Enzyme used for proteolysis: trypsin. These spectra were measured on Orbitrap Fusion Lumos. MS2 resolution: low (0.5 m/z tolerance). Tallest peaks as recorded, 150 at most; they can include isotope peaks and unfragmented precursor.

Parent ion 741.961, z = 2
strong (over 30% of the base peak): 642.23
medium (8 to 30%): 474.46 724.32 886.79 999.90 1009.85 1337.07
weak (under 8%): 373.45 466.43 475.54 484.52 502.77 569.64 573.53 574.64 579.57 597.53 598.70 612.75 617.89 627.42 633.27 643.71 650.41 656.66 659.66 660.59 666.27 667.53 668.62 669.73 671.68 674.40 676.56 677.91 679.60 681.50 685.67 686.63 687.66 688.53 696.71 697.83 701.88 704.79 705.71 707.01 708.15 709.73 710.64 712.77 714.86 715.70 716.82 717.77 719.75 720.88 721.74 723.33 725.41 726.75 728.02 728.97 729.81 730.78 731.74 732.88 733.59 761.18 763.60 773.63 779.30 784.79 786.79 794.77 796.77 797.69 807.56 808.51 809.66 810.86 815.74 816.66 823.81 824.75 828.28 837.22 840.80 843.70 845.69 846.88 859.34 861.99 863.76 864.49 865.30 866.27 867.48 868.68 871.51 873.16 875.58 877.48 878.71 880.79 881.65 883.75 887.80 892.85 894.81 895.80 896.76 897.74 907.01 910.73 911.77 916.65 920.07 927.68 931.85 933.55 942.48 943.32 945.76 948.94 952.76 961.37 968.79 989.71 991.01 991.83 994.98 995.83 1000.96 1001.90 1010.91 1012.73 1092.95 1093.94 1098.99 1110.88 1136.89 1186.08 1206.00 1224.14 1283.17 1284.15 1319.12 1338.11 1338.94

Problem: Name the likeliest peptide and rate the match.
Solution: ISPSVLAELVTLIK, probability 0.99

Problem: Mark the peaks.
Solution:
466.43 → b5-18
474.46 → y4
475.54 → y4 M+1
484.52 → b5
573.53 → y5
574.64 → y5 M+1
597.53 → b6
598.70 → b6 M+1
642.23 → y12^2
685.67 → y13^2
815.74 → y7
816.66 → y7 M+1
886.79 → y8
887.80 → y8 M+1
910.73 → b9
911.77 → b9 M+1
999.90 → y9
1000.96 → y9 M+1
1009.85 → b10
1010.91 → b10 M+1
1283.17 → y12
1284.15 → y12 M+1
1337.07 → b13
1338.11 → b13 M+1

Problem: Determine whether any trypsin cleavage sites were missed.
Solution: It has none.

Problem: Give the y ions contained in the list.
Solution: y4, y5, y7, y8, y9, y12 and y13.